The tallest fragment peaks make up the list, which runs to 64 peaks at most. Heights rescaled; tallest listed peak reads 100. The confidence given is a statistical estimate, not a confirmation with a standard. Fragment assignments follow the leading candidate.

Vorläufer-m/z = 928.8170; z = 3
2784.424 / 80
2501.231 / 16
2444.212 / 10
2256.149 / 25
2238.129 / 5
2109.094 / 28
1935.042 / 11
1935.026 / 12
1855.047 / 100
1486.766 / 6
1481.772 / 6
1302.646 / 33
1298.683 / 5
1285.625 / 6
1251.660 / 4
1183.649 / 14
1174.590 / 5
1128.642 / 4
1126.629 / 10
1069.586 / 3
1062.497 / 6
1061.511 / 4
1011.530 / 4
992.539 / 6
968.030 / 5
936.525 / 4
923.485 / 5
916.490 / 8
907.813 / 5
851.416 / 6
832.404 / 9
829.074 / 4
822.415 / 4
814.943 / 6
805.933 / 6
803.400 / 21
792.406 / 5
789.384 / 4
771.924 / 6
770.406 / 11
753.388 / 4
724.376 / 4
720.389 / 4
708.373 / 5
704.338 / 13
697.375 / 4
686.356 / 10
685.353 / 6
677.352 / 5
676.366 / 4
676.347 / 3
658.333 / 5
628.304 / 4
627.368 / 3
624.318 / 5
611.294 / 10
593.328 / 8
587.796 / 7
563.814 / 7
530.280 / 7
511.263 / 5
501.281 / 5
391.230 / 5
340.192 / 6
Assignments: y4 at 530.280, y6 +SS at 704.338, y7 +V at 803.400, y8 +L at 916.490, y10 +PL at 1126.629, y10(2+) at 563.814, y11 +G at 1183.649, y12 +D at 1298.683, y13(2+) +A at 685.353, y15(2+) +GI at 770.406, y16(2+) +A at 805.933, y19 +PNL at 1935.042, y19(2+) at 968.030, y20(2+) +S at 1011.530, y21 +S at 2109.094, y22 +F at 2256.149, y24 +GM at 2444.212, b7 at 676.347, b11 at 1061.511, b12 +L at 1174.590, b14 +AG at 1302.646, b16 +IA at 1486.766, b26 at 2501.231, b6-H2O at 511.263, b7-H2O at 658.333, b9-H2O at 832.404, b14-NH3 at 1285.625, b24-NH3 at 2238.129, parent at 2784.424
Best hit: LGLGGMFSSPNLAGIADGPLLVSSVM[Oxidation]HK (confidence 99%)
Modifications: oxidation on M26 | Calculated mass: 2783.4350 Da | Mass error: -2.1 ppm | Intensity explained: 57% | Bond coverage: 18 of 27 | Observed mass: 2783.429 Da
Probable second peptide in the scan: ILSHC[Carbamidomethyl]ILVELATIFPK [z=2] - y3 at 391.230, b5 at 611.294, b6 at 724.376, b8 at 936.525

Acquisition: Whole fluids stacked on NuPAGE gel and in-gel trypsin digested; HPLC fractions digested in solution. nanoLC on Aurora C18 column with 120 min (fluids) or 40 min (fractions) gradient, timsTOF Pro PASEF DDA. Enzyme: trypsin. The measurements were made on timsTOF Pro.